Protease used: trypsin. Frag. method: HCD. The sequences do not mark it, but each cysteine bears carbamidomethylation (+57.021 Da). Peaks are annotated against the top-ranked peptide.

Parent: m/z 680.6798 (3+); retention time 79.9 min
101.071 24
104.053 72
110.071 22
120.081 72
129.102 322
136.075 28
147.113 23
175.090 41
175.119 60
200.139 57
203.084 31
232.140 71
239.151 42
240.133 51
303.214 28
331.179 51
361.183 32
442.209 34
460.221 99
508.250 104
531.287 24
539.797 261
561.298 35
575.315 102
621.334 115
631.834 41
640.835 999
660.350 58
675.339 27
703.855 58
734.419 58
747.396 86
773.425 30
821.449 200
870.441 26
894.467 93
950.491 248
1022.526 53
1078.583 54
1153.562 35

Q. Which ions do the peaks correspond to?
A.
ion	m/z
y7	894.467
y6	747.396
imm(M)	104.053
b2-H2O++	120.081
y1	175.119
y12++	703.855
y8	1022.526
b2-NH3	240.133
b2-H2O	239.151
y4	561.298
y9	1153.562
y2	303.214
b8-NH3	870.441
a1	101.071

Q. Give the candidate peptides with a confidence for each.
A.
#1 QKFETPGVMQFSVEEKR [99%]

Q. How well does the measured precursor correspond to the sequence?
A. The error is +1.4 ppm, given a calculated m/z of 680.6788.

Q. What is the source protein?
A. 2-oxoglutarate dehydrogenase-like, mitochondrial (Ogdhl, E9Q7L0, Mus musculus), residues 242 to 258.